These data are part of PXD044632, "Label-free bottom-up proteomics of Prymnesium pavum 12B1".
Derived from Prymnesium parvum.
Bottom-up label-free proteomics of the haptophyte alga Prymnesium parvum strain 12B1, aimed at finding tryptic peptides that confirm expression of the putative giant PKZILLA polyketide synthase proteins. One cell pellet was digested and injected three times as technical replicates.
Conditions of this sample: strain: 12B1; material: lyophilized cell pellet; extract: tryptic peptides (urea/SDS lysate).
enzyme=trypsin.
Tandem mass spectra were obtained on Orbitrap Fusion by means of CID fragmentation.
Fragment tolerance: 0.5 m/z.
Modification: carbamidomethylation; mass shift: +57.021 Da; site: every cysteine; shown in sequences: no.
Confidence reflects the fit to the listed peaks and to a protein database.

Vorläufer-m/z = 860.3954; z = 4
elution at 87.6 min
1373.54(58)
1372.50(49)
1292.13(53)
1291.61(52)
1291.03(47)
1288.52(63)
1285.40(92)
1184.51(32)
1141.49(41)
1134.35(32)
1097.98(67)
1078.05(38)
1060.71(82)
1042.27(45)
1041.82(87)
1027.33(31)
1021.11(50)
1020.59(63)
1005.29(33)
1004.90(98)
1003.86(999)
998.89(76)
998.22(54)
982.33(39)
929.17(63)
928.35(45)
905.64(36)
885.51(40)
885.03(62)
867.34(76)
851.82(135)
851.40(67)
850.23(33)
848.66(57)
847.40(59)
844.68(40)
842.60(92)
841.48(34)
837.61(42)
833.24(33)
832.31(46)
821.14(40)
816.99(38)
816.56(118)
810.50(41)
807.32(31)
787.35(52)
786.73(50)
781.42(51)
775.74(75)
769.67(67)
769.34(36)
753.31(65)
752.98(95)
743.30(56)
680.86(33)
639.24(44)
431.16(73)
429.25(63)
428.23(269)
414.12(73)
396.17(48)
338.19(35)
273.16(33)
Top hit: ASTGNPQMACDEHPGLMM(ox)LTTDHALVTDPALK [uncertain] / ASTGNPQMACDEHPGLM(ox)MLTTDHALVTDPALK [outside chance]
The peaks do not settle the modification site.
Protein match: Plant heme peroxidase family profile domain-containing protein (AB1Y20_001053, A0AB34K9R8)
Position in protein: 235-266
Ions assigned for the leading candidate: {"b5-NH3+": 414.12, "y4+": 428.23, "y4+ isotope": 429.25, "b5+": 431.16, "b7-NH3+": 639.24, "y7+": 743.30, "b8+": 787.35, "y27+++": 1003.86, "y28+++": 1041.82, "y29+++ or b30+++": 1060.71, "b24++": 1292.13}